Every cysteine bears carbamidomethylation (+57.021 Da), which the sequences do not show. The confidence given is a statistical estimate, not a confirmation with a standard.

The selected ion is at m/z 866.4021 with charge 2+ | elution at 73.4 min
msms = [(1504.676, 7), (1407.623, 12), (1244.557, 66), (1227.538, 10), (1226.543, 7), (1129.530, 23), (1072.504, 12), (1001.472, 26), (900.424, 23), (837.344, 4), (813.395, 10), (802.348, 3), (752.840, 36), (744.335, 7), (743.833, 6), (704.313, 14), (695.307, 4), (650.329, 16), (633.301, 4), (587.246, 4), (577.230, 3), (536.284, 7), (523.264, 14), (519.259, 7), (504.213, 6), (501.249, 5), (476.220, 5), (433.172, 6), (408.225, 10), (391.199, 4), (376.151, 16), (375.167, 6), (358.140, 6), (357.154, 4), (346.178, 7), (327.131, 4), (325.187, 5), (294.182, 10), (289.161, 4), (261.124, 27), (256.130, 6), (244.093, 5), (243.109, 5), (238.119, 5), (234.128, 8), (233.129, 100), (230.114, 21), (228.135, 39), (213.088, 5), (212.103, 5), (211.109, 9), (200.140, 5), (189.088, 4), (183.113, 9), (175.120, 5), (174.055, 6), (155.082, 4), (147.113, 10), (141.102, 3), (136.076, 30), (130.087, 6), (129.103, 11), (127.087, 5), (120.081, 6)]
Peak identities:
- immonium F, 120.081
- y1-H2O, 129.103
- y1-NH3, 130.087
- immonium Y, 136.076
- y1, 147.113
- internal-TS, 189.088
- a2, 200.140
- b2-NH3, 211.109
- internal-NP, 212.103
- b2, 228.135
- internal-GAT, 230.114
- internal-PY-CO, 233.129
- internal-NQ, 243.109
- internal-N[+0.9840]GA, 244.093
- internal-PY, 261.124
- y2, 294.182
- b3, 325.187
- internal-NQN, 357.154
- internal-NPY, 375.167
- internal-PYN[+0.9840], 376.151
- y3-NH3, 391.199
- y3, 408.225
- internal-PYN[+0.9840]G, 433.172
- internal-PYN[+0.9840]GA, 504.213
- y4-NH3, 519.259
- y4, 536.284
- y5-NH3, 633.301
- y5, 650.329
- y12-H2O²⁺, 695.307
- y12²⁺, 704.313
- y13-H2O²⁺, 743.833
- y13-H2O²⁺ 13C, 744.335
- y13²⁺, 752.840
- y6, 813.395
- y7, 900.424
- y8, 1001.472
- y9, 1072.504
- y10, 1129.530
- y11-H2O, 1226.543
- y11-NH3, 1227.538
- y11, 1244.557
- y12, 1407.623
- y13, 1504.676
Top candidate: INPYN[+0.9840]GATSYNQNFK
Match probability: 99%
Modifications: deamidation on N5
Formula: C77H110N20O26
Calculated monoisotopic mass: 1730.7900 Da
Share of listed intensity explained: 85%
Bond coverage: 13 of 14
Order not shown by the fragments: I1-N2

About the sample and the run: Digestion: trypsin. Instrument used: Q Exactive HF. Fragmentation used: HCD.